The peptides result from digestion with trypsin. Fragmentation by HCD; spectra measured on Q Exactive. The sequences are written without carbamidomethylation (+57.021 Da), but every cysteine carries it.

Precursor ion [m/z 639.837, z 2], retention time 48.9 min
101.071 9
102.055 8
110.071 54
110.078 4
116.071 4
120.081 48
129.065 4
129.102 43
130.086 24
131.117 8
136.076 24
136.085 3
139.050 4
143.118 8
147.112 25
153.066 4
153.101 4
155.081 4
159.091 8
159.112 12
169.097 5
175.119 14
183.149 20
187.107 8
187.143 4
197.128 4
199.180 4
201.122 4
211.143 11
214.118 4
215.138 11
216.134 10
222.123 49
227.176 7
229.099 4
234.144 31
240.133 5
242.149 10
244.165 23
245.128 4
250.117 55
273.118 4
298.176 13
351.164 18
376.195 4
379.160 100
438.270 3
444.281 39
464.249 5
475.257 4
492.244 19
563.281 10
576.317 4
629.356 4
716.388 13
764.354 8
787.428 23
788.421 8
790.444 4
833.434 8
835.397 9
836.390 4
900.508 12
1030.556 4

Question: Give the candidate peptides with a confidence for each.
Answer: (+26)-QTLLFSATM(ox)PK
Confidence: 85%
Close rivals: n/a

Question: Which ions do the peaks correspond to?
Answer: 120.081 [Imm-F]; 129.102 [y1-H2O]; 147.112 [y1]; 130.086 [y1-NH3]; 244.165 [y2]; 787.428 [b7]; 492.244 [y4]; 716.388 [b6]; 563.281 [y5]; 101.071 [Imm-Q]; 155.081 [b1]; 629.356 [b5]

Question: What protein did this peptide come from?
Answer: Probable ATP-dependent RNA helicase DDX41 (DDX41, Q9UJV9), residues 370 to 380.

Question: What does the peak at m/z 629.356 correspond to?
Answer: m/z 629.356 is due to b5, that is, the first 5 residues (QTLLF), charge 1+.